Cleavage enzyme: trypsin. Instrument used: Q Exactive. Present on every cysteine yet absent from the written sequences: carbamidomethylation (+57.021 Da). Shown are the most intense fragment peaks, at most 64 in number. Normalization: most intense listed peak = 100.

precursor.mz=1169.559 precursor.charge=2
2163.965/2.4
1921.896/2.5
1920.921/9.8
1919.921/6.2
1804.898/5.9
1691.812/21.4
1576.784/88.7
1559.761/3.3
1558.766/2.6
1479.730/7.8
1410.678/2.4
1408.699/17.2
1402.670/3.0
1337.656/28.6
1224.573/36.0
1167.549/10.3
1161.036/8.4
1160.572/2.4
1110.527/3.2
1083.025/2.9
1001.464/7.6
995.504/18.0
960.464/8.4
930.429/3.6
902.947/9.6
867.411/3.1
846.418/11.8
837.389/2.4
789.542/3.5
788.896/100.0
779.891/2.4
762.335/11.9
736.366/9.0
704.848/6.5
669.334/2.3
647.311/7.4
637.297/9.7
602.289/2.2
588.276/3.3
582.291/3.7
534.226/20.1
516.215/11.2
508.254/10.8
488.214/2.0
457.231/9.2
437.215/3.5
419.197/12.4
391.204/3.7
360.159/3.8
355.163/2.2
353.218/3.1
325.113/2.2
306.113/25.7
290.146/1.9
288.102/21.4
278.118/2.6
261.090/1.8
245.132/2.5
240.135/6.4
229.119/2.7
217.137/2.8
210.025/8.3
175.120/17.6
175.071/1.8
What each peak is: y1 +R = 175.120, y2 +D = 290.146, y3 +F = 437.215, y4 +A = 508.254, y5 +E = 637.297, y6 +V = 736.366, y7 +M = 867.411, y8 +K = 995.504, y9 +D = 1110.527, y10 +G = 1167.549, y11 +G = 1224.573, y12 +L = 1337.656, y12++ = 669.334, y13 +A = 1408.699, y13++ = 704.848, y14 +A = 1479.730, y15 +P = 1576.784, y15++ = 788.896, y16 +D = 1691.812, y17 +L = 1804.898, y17++ = 902.947, y18 +D = 1919.921, y18++ = 960.464, b2 +SS = 175.071, b3 +M = 306.113, b4 +I = 419.197, b5 +D = 534.226, b6 +L = 647.311, b7 +D = 762.335, b9 +PA = 930.429, b10 +A = 1001.464, y15-H2O = 1558.766, y15-NH3 = 1559.761, y15-H2O++ = 779.891, b3-H2O = 288.102, b5-H2O = 516.215, a3 = 278.118, a4 = 391.204, internal MI-CO = 217.137, internal ID = 229.119, internal PAA = 240.135, internal MI = 245.132, internal PAAL = 353.218, internal DPAA = 355.163, internal MID = 360.159, internal IDLD = 457.231, y18 13C = 1920.921
Possible sequences: {"SSMIDLDPAALGGDKMVEAFDR": 0.99}
Molecular formula: C99H160N26O35S2
Theoretical neutral mass: 2337.0981 Da
Explained intensity: 90%
Bond coverage: 20 of 21
Residues whose order the peaks leave open: none